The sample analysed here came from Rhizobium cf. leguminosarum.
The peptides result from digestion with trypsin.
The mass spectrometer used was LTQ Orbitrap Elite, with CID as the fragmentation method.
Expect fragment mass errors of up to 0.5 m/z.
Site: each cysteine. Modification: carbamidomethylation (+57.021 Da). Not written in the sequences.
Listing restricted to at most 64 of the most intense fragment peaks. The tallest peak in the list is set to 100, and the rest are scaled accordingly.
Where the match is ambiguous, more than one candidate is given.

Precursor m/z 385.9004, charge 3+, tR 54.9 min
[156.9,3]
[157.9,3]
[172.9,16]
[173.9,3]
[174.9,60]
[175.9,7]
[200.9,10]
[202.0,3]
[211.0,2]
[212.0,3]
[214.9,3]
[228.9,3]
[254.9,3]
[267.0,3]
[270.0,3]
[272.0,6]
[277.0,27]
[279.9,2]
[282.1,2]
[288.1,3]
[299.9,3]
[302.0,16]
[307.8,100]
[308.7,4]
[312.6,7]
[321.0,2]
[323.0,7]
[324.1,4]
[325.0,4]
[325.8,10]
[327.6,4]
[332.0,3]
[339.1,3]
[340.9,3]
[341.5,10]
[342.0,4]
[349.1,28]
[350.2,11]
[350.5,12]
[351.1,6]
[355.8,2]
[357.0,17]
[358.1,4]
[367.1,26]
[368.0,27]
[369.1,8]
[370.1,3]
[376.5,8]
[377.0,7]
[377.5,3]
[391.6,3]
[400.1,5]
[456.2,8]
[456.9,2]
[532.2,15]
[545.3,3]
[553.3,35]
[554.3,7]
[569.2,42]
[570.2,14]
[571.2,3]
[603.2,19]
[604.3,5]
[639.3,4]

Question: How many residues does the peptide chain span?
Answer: The peptide is 10 residues long.

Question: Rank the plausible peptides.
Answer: RLFDAPVPLK
Confidence: secure
Other candidates: -

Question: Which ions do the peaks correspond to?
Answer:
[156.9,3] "?"
[157.9,3] "?"
[172.9,16] "?"
[173.9,3] "?"
[174.9,60] "?"
[175.9,7] "?"
[200.9,10] "?"
[202.0,3] "?"
[211.0,2] "?"
[212.0,3] "?"
[214.9,3] "?"
[228.9,3] "?"
[254.9,3] "?"
[267.0,3] "?"
[270.0,3] "b2"
[272.0,6] "?"
[277.0,27] "y5(2+)"
[279.9,2] "?"
[282.1,2] "?"
[288.1,3] "?"
[299.9,3] "?"
[302.0,16] "b5(2+)"
[307.8,100] "?"
[308.7,4] "?"
[312.6,7] "y6(2+)"
[321.0,2] "?"
[323.0,7] "?"
[324.1,4] "?"
[325.0,4] "?"
[325.8,10] "?"
[327.6,4] "?"
[332.0,3] "?"
[339.1,3] "y3-H2O"
[340.9,3] "?"
[341.5,10] "?"
[342.0,4] "?"
[349.1,28] "?"
[350.2,11] "?"
[350.5,12] "b6(2+)"
[351.1,6] "?"
[355.8,2] "?"
[357.0,17] "y3"
[358.1,4] "y3 isotope"
[367.1,26] "?"
[368.0,27] "?"
[369.1,8] "?"
[370.1,3] "?"
[376.5,8] "?"
[377.0,7] "?"
[377.5,3] "?"
[391.6,3] "?"
[400.1,5] "?"
[456.2,8] "y4"
[456.9,2] "?"
[532.2,15] "b4"
[545.3,3] "?"
[553.3,35] "y5"
[554.3,7] "y5 isotope"
[569.2,42] "?"
[570.2,14] "?"
[571.2,3] "?"
[603.2,19] "b5"
[604.3,5] "b5 isotope"
[639.3,4] "?"

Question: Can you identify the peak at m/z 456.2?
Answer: Assignment for m/z 456.2: y4, i.e. the last 4 residues (VPLK), charge 1+.